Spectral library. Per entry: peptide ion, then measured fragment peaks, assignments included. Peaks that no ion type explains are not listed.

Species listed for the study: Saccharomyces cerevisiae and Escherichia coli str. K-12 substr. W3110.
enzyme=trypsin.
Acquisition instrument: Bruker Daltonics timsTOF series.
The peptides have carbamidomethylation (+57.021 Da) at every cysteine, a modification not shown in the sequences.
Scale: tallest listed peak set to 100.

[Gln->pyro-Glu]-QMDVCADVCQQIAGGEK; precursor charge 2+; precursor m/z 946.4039
461.2401 57 y5
688.2549 18 b6
702.3666 34 y7
767.8516 26 y14++
803.2732 49 b7
830.4254 23 y8
937.3849 29 precursor-H2O++
990.4697 100 y9
1435.6292 87 y13
Confidence: very high

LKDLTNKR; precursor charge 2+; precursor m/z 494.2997
215.1393 2 int LT
244.1274 2 int KD
339.2032 2 b3-H2O
357.2168 4 b3
398.7358 1 b7-NH3++
400.2297 5 y3-NH3
417.2613 3 y3
428.7536 1 y7-H2O++
485.2921 2 precursor-H2O++
518.3059 19 y4
571.3423 4 b5
614.3668 4 y5-NH3
631.3873 31 y5
728.3928 19 y6-H2O
746.4127 100 y6
857.4813 8 y7-NH3
874.5090 35 y7
Confidence: very high

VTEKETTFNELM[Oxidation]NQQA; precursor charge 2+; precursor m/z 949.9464
346.1712 11 y3
443.1826 10 y4-NH3
688.3524 13 b6
720.3282 11 y6
771.3859 11 b7-H2O
789.4006 21 b7
940.9278 100 precursor-H2O++
963.4179 32 y8
1439.6633 15 b12
1799.7925 18 y15
1809.8218 48 b15
Confidence: very high